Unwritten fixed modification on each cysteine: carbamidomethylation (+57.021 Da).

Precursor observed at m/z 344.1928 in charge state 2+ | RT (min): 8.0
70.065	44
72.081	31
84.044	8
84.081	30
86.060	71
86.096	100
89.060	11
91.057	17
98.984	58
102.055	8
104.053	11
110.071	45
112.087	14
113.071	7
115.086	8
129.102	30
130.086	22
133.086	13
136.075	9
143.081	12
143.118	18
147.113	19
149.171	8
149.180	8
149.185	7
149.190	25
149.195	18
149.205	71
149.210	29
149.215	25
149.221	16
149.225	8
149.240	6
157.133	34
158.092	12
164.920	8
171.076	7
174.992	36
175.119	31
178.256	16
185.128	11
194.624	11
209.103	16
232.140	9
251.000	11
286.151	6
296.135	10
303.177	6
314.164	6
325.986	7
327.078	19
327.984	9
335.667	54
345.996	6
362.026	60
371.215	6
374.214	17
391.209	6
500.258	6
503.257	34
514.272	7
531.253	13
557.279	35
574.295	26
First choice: LAEAGAR (confidence 98%)
PTMs: none
Molecular formula: C28H50N10O10
Monoisotopic mass: 686.3711 Da
Matched intensity: 23%
Bonds covered: 5 of 6
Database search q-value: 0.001
Source protein: Multifunctional protein CAD (CAD, P27708)
Precursor neutral mass: 686.371 Da
Peaks accounted for: 84.044 = immonium E-H2O; 86.096 = immonium L/I; 102.055 = immonium E; 112.087 = immonium R-NH3; 157.133 = a2; 158.092 = y1-NH3; 175.119 = y1; 185.128 = b2; 286.151 = y3-NH3; 303.177 = y3; 374.214 = y4; 503.257 = y5; 574.295 = y6

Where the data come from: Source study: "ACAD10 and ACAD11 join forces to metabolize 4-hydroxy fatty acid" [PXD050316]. Species sampled: Homo sapiens. Sample conditions: material: cell lysate affinity pull-down; extract: anti-HA pull-down. Protease for the digest: trypsin. These are HCD spectra acquired on Orbitrap Fusion Lumos.